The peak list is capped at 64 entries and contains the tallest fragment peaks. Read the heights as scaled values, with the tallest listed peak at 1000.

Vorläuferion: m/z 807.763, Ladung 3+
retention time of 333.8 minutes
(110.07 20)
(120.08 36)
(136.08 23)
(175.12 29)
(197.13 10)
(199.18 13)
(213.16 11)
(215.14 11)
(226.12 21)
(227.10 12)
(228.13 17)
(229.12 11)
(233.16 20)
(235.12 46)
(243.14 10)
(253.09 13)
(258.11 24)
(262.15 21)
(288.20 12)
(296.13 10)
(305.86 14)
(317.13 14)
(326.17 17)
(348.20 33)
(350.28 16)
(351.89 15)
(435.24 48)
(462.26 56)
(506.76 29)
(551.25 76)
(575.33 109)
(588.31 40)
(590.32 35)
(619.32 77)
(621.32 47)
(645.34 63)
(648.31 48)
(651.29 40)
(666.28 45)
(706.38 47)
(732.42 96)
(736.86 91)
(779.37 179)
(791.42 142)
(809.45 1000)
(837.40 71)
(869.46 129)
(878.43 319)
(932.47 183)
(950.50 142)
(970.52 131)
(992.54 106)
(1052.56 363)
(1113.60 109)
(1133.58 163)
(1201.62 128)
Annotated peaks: 175.12 is y1 | 288.20 is y2 | 619.32 is y5 | 732.42 is y6 | 869.46 is y7 | 435.24 is y7^2+ | 970.52 is y8 | 1133.58 is y9 | 258.11 is b3 | 621.32 is b6 | 837.40 is b8 | 950.50 is b9 | 588.31 is b11^2+ | 932.47 is b9-H2O | 110.07 is imm(H) | 136.08 is imm(Y)
Best match: AGELLHDTLPQLYTHLMEAIR (0.99)
Theoretical neutral mass: 2420.2522 Da | Bond coverage: 12 of 20 | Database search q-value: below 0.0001 | From protein: Non-specific serine/threonine protein kinase (BN1205_015350, B9Q562) | Protein positions: 586-606 | Taxon: Toxoplasma gondii | Measured neutral mass: 2420.267 Da | Order not shown by the fragments: A1-E3, L4-H6, D7-T8, P10-Q11, M17-A19

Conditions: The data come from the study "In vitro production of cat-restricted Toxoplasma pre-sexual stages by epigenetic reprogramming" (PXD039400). The study covers Homo sapiens and Toxoplasma gondii RH. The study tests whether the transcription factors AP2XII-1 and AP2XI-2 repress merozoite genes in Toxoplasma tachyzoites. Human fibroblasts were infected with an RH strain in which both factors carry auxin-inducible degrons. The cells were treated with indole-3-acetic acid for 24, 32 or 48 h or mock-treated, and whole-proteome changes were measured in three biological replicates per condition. Sample conditions: strain: RH AP2XII-1 mAID / AP2XI-2 mAID; material: infected human foreskin fibroblast cells; genotype: AP2XII-1 and AP2XI-2 conditional double knockdown (auxin-inducible degron); treatment: indole-3-acetic acid (AP2 depletion); time: 48 h; medium: DMEM with 10% fetal bovine serum. The digestion used trypsin. MS instrument: Q Exactive HF.